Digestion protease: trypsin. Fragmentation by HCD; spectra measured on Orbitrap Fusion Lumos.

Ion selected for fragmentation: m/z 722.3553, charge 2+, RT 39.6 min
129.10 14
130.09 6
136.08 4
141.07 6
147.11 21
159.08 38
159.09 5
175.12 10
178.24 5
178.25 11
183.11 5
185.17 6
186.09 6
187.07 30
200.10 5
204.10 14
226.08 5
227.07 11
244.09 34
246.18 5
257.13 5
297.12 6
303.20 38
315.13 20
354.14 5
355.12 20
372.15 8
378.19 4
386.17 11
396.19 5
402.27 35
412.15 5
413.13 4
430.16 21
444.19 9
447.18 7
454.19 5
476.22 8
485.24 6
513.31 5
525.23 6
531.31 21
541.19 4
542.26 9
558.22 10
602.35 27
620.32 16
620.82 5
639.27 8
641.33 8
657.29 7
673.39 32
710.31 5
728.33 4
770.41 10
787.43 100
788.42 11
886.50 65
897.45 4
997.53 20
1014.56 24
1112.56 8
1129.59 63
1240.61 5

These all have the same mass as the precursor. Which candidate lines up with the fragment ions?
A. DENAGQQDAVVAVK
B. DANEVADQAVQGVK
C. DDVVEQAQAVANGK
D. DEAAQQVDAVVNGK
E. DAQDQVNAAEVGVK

DAQDQVNAAEVGVK, candidate E. Compare the matched b and y ions: 4 for A, 6 for B, 1 for C, 1 for D and 16 for E.

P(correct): 99%
Peak labels: 787.43 is y8 | 886.50 is y9 | 1129.59 is y11 | 303.20 is y3 | 159.08 is a2 | 402.27 is y4 | 244.09 is int(QD) | 673.39 is y7 | 187.07 is b2 | 602.35 is y6 | 1014.56 is y10 | 430.16 is b4 | 147.11 is y1 | 531.31 is y5 | 315.13 is b3 | 997.53 is y10-NH3 | 620.32 is y12-H2O(2+) | 129.10 is y1-H2O | 386.17 is int(NAAE) | 558.22 is b5 | 770.41 is y8-NH3 | 639.27 is b6-H2O | 372.15 is int(QDQ) | 1112.56 is y11-NH3 | 657.29 is b6 | 130.09 is y1-NH3 | 186.09 is int(NA) | 297.12 is b3-H2O | 513.31 is y5-H2O | 200.10 is int(AQ) | 246.18 is y2 | 620.82 is y12-NH3(2+) | 1240.61 is y12-NH3 | 257.13 is int(NAA) | 412.15 is b4-H2O | 413.13 is b4-NH3 | 541.19 is b5-NH3